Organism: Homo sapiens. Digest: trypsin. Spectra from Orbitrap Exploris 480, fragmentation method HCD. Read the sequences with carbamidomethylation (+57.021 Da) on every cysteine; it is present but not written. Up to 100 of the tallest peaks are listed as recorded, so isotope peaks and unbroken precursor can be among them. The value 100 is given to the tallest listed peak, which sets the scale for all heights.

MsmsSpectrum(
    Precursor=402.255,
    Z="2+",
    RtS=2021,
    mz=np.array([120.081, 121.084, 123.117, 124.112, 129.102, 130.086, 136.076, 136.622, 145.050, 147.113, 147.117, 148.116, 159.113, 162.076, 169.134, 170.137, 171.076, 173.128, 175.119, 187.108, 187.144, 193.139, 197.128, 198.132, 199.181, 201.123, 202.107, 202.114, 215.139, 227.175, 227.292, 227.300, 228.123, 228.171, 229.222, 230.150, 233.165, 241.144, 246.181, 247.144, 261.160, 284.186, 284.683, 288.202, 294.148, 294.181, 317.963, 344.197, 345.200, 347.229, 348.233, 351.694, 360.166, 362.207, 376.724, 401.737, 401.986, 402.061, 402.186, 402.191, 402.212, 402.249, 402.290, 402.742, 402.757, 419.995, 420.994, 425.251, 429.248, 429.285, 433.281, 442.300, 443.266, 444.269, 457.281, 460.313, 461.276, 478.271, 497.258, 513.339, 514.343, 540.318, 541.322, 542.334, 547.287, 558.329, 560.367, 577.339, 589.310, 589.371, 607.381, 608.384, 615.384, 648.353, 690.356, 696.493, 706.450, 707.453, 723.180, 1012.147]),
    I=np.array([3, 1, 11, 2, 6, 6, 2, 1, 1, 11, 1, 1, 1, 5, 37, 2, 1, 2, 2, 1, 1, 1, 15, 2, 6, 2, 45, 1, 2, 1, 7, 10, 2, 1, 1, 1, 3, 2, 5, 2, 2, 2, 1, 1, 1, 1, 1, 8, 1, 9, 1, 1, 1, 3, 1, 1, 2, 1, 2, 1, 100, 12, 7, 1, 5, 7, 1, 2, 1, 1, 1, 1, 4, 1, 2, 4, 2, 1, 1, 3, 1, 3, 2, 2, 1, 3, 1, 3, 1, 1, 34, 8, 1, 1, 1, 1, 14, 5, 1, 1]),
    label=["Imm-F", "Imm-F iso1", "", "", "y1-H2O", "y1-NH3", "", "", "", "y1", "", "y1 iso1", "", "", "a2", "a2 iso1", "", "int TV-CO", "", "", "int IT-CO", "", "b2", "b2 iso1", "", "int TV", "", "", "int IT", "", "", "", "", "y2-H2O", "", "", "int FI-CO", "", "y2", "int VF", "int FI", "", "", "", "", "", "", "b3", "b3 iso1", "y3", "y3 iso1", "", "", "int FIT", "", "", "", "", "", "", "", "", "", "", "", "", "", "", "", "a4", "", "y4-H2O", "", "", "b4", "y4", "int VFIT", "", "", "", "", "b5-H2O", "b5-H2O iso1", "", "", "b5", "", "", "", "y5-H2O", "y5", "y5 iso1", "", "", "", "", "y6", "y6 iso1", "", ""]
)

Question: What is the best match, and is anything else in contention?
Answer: PVFITVK
Certainty: 0.99
Alternatives: none found

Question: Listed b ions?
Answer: b2, b3, b4 and b5.

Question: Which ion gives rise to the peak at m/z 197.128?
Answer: The peak at m/z 197.128 belongs to b2, i.e. the first 2 residues (PV), charge 1+.